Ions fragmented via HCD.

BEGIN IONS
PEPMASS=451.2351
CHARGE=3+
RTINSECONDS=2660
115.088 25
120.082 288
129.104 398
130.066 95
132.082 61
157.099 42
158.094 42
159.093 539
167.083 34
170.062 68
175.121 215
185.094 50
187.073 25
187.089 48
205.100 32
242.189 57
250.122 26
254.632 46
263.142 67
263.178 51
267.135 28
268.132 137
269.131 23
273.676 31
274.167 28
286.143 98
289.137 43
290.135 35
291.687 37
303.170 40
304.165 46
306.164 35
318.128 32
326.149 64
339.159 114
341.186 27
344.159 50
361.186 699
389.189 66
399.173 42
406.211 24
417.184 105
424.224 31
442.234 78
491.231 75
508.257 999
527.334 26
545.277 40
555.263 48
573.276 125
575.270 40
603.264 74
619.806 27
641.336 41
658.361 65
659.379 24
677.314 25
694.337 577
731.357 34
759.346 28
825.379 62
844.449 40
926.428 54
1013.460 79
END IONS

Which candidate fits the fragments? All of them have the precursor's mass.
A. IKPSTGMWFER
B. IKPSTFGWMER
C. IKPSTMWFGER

C - IKPSTMWFGER. Matching b and y ions: 7 for A, 7 for B and 13 for C.

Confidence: near certain
Marked peaks: 508.257 y4, 361.186 y3, 694.337 y5, 159.093 W immonium, 120.082 F immonium, 175.121 y1, 268.132 internal PST-H2O, 339.159 y5-NH3(2+), 417.184 internal PSTM, 286.143 internal PST, 1013.460 y8, 491.231 y4-NH3, 603.264 internal PSTMW, 658.361 b6, 825.379 y6, 242.189 b2, 926.428 y7, 185.094 internal PS, 344.159 y3-NH3, 254.632 y4(2+), 304.165 y2, 157.099 internal PS-CO, 158.094 y1-NH3, 641.336 b6-NH3, 844.449 b7, 290.135 internal MW-CO, 167.083 internal PS-H2O, 205.100 internal FG, 318.128 internal MW, 619.806 y10(2+), 187.073 internal GE, 677.314 y5-NH3